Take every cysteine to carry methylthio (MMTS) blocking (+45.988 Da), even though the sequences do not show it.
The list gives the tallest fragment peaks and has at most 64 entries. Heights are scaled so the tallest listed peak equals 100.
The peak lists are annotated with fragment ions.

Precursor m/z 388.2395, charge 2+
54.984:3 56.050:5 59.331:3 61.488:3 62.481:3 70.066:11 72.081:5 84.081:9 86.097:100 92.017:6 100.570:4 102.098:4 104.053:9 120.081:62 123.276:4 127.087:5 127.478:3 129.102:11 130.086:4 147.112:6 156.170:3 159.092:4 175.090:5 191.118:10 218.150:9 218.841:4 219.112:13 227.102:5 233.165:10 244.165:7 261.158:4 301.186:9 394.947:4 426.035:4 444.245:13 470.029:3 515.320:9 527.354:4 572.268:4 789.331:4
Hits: unidentified
Neutral mass: 774.464 Da

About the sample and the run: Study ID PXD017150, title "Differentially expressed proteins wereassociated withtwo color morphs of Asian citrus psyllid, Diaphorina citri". Derived from Diaphorina citri. The proteins had been digested by trypsin. The mass spectrometer used for acquisition was Q Exactive.